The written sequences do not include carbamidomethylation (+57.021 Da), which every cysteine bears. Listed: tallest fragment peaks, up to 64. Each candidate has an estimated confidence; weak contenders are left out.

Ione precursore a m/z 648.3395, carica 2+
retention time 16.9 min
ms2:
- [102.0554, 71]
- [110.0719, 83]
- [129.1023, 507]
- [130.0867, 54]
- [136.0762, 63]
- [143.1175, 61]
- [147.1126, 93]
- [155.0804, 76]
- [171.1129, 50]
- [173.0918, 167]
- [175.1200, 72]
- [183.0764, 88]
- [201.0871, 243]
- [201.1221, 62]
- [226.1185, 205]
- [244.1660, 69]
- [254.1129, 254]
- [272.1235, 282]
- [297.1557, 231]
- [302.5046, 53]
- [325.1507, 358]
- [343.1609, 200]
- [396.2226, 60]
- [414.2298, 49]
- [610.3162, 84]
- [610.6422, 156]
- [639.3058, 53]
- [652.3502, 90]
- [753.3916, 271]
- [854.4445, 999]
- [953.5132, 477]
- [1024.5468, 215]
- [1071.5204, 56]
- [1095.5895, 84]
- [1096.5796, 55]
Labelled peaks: y8 (854.44), y1-H2O (129.10), y9 (953.51), b4-H2O (325.15), b3 (272.12), y7 (753.39), b3-H2O (254.11), b2 (201.09), y10 (1024.55), b4 (343.16), a2 (173.09), y1 (147.11), y6 (652.35), b2-H2O (183.08), y11 (1095.59), a1 (102.06), internal VT (201.12), internal AV-CO (143.12), y1-NH3 (130.09), internal AV (171.11)
Plausible peptides:
1) EAAAVTTTTTTTK (99%)
Mods: none
Elemental formula: C53H94N14O23
Theoretical neutral mass: 1294.6616 Da
Precursor mass error: +2.2 ppm
Explained intensity: 77%
Backbone bonds with an ion: 7 of 12
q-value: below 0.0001
Stretches of unproven order: E1-A2

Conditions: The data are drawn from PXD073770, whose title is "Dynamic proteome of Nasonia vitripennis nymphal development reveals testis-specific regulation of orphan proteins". Organism of origin: Nasonia vitripennis. The protease here was trypsin. For these measurements the instrument was Q Exactive HF.